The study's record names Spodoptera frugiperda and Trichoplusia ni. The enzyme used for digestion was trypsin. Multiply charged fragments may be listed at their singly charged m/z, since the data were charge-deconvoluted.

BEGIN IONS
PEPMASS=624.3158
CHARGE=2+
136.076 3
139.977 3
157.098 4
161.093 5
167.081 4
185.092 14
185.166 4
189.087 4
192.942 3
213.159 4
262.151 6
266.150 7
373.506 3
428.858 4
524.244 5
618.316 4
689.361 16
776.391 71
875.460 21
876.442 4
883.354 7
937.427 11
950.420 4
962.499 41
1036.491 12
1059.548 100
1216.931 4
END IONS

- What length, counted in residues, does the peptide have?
  Residues: 12.

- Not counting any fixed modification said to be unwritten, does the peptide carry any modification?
  No reportable modification.

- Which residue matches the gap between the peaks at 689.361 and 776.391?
  Taking the difference yields 87.030, in agreement with serine (S), residue mass 87.032.

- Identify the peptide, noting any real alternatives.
  STPSVSAENLSR (0.99)

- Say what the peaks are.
  y10	1059.548
y7	776.391
y9	962.499
y8	875.460
y6	689.361
int PS	185.092
y2	262.151
a2	161.093
b2	189.087
y5	618.316
int PS-CO	157.098
int PS-H2O	167.081

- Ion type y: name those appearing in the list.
  y2, y5, y6, y7, y8, y9 and y10.

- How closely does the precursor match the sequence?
  Referenced to the computed m/z of 624.3149, the error is +1.4 ppm.

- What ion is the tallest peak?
  At m/z 1059.548: y10, corresponding to the last 10 residues (PSVSAENLSR), charge 1+.